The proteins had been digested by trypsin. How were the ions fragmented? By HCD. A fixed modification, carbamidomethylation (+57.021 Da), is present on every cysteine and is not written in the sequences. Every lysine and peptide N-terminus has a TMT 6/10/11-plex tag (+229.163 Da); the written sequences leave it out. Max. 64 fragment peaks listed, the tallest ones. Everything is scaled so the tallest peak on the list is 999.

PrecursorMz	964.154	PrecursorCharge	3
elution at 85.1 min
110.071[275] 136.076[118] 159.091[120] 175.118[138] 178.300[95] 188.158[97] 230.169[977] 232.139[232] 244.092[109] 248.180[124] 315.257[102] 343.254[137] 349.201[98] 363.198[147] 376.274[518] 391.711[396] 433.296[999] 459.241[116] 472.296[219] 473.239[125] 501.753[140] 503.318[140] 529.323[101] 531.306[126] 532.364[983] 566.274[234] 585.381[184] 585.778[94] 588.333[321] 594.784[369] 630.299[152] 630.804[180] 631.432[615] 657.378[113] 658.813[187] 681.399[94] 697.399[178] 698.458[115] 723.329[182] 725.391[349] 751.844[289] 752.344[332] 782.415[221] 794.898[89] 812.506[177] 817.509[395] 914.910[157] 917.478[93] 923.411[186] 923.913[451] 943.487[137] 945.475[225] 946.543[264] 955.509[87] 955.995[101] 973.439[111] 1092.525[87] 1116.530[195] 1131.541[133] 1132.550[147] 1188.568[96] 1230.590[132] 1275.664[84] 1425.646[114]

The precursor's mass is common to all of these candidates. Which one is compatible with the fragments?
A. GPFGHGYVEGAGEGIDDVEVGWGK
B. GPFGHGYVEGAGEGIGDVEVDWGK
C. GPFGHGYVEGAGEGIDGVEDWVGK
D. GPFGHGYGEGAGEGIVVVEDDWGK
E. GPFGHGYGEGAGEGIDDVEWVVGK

Best fit: E

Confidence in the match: 0.99
Peak labels:
Imm-H 110.071
Imm-Y 136.076
Imm-W 159.091
cleaved tag 230.169
internal-GEG 244.092
b5^2+ 363.198
y1 376.274
b6^2+ 391.711
y2 433.296
b7^2+ 473.239
b8^2+ 501.753
a3 503.318
b3 531.306
y3 532.364
b9^2+ 566.274
b10-18^2+ 585.778
b4 588.333
b10^2+ 594.784
b11^2+ 630.299
b11^2+ 13C 630.804
y4 631.432
b12^2+ 658.813
a5 697.399
b13^2+ 723.329
b5 725.391
b14^2+ 751.844
b14^2+ 13C 752.344
b6 782.415
y5 817.509
a7 917.478
b17^2+ 923.411
b7 945.475
y6 946.543
b9 1131.541
b9 13C 1132.550
b10 1188.568
y9 1275.664